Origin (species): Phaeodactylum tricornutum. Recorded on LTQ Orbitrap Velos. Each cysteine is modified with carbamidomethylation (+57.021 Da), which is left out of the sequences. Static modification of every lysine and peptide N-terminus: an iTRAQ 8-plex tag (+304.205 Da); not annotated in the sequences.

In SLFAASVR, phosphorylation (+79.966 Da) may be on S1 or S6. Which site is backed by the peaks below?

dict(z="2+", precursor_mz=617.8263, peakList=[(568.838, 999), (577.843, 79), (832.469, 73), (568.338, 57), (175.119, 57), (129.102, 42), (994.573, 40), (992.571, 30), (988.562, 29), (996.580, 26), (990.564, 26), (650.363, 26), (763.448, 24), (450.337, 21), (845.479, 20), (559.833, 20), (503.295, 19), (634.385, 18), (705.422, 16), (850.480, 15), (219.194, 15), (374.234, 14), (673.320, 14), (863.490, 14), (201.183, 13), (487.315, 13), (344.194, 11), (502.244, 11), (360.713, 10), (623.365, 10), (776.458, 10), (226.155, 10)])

The ion evidence from y5 at 503.295, y6 at 650.363 and y7 at 763.448 matches a modified S1 and not a modification on S6. Result: site S1, S(+79.97)LFAASVR.

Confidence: confident, 99%
Ion assignments: y1 175.119; y5 503.295; y6 650.363; y7 763.448; y3-17 344.194; b2-98 487.315; b3-98 634.385; b4-98 705.422; b5-98 776.458; b6-98 863.490; p-98(2+) 568.838